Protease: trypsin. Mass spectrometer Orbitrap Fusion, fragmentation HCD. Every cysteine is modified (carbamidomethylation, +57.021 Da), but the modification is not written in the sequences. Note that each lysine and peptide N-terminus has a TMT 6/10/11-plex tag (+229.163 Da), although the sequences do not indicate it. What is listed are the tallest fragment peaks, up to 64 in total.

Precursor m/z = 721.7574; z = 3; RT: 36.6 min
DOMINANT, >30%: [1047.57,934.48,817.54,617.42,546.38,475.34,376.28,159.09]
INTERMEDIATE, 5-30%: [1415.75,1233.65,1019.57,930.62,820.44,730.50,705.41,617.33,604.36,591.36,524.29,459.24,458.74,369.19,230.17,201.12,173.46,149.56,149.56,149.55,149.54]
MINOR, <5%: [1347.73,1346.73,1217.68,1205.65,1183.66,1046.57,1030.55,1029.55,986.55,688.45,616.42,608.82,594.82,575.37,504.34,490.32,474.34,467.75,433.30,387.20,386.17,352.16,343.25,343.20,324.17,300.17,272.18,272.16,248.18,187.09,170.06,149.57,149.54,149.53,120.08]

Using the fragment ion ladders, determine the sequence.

The precursor's neutral mass is 2162.250 Da, given m/z 721.7574 and charge 3+.

y ions: C-terminus first, starting mass water plus a proton (19.018):
y1 376.28: +357.26 = K(+229.16)
y2 475.34: +99.06 = V
y3 546.38: +71.04 = A
y4 617.42: +71.04 = A
y5 730.50: +113.08 = L/I
y6 817.54: +87.04 = S
y7 930.62: +113.08 = L/I
Difference between MH+ and the last y ion: 1232.64 = a gap, left open

b fragments, read from the N-terminus, starting with one proton (1.007):
b1 343.25: +342.24 = L/I with the terminal +229.16
b2 490.32: +147.07 = F
b3 604.36: +114.04 = N
b4 705.41: +101.05 = T
b5 820.44: +115.03 = a gap consistent with D
b6 934.48: +114.04 = N
b7 1047.57: +113.09 = L/I
b8 1233.65: +186.08 = W
b9 1346.73: +113.08 = L/I

Reading, N- to C-terminus: LFNT[115.03]NLWLSLAAVK (unresolved stretches are given as masses). Read L as L or I.

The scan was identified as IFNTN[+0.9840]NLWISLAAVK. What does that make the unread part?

N[+0.9840] accounts for the 115.03 gap (calc. 115.027).
Calculated mass 2162.251 Da; observed 2162.250 Da.

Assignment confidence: confident, 98%
Peak labels:
ion	m/z
Imm-F	120.08
Imm-W	159.09
internal-IS	201.12
tag ion	230.17
internal-SLA	272.16
internal-LW-CO	272.18
internal-LW	300.17
internal-SLAA	343.20
b1+	343.25
internal-WIS-H2O	369.19
y1+	376.28
internal-WIS	387.20
y2+	475.34
b2+	490.32
y3+	546.38
b3+	604.36
y4+	617.42
b4+	705.41
y5+	730.50
y6+	817.54
b5+	820.44
y7+	930.62
b6+	934.48
a7+	1019.57
b7-H2O+	1029.55
b7+	1047.57
a8+	1205.65
b8+	1233.65
b9+	1346.73
b9+ iso1	1347.73
b10-H2O+	1415.75